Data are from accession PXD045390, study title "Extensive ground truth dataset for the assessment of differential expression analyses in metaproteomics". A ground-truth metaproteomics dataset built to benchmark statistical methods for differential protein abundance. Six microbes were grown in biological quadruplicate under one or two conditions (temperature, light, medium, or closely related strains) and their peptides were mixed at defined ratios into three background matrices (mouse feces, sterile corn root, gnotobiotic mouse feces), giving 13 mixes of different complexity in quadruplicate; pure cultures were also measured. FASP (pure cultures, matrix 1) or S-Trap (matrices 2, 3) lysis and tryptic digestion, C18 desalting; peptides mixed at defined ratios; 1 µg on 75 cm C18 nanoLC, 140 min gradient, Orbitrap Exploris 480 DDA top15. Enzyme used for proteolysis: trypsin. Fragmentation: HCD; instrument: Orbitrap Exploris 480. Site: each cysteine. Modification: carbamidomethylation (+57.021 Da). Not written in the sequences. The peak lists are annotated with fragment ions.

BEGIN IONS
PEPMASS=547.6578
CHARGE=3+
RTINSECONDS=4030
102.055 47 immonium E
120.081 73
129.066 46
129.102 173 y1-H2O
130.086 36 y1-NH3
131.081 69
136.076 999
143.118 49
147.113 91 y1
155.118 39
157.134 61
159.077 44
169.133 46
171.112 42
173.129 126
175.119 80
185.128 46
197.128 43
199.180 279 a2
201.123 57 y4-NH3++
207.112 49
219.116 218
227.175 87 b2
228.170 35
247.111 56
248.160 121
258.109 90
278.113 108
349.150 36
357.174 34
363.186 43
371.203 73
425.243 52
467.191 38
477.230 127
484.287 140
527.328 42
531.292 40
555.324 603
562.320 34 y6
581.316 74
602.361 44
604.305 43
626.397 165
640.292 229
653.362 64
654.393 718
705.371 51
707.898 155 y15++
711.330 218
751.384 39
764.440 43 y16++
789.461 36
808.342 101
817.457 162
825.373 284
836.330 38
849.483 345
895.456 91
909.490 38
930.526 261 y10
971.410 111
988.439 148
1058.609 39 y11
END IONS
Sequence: LLGAEVKPVTAGSGTLK
Confidence in the match: probable
Modifications: none | Formula: C73H129N19O23 | Calculated monoisotopic mass: 1639.9509 Da | Bond coverage: 6 of 16 | Neutral mass: 1639.952 Da | Order not shown by the fragments: G3-V6, P8-A11, G12-L16
Another precursor seems to contribute: RVDLAVYNAYNDTK, 3+, precursor 547.95. Ions: y2 (248.160), y3 (363.186), b3 (371.203), y4 (477.230), b4 (484.287), b5 (555.324), y5 (640.292), b6 (654.393), y6 (711.330), b7 (817.457), y7 (825.373), y8 (988.439)